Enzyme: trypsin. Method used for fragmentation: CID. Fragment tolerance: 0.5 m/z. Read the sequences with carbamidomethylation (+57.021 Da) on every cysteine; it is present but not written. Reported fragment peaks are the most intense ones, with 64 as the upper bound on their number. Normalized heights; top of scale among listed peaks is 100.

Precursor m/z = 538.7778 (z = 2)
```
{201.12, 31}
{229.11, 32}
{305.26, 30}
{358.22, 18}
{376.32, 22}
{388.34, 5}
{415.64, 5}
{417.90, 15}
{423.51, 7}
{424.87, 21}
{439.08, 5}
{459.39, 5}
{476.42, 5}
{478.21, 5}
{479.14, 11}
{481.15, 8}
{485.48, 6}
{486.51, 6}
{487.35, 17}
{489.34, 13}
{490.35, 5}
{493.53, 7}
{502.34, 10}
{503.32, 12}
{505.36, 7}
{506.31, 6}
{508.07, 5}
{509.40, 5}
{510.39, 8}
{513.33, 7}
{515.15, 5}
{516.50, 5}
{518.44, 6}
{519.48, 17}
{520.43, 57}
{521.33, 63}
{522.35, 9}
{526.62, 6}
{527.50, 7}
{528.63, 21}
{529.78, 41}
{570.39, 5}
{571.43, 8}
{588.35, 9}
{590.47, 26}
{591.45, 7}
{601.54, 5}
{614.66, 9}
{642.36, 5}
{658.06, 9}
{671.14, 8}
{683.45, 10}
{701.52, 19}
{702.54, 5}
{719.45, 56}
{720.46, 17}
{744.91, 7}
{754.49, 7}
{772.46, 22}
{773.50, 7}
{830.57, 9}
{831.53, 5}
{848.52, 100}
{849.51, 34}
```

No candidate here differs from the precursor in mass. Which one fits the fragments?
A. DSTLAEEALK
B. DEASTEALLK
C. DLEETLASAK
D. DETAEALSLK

Choice C (DLEETLASAK). b and y ions that find a matching peak: 2 for A, 1 for B, 14 for C and 1 for D.

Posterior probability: 99%
Explained peaks:
- a2, 201.12
- b2, 229.11
- y3, 305.26
- b3, 358.22
- y4, 376.32
- y8(2+), 424.87
- b4, 487.35
- y5, 489.34
- y5 iso1, 490.35
- precursor-H2O(2+), 529.78
- b5-H2O, 570.39
- b5, 588.35
- y6, 590.47
- y6 iso1, 591.45
- b6-H2O, 683.45
- b6 or y7-H2O, 701.52
- y7, 719.45
- y7 iso1, 720.46
- b7-H2O, 754.49
- b7, 772.46
- b7 iso1, 773.50
- y8, 848.52
- y8 iso1, 849.51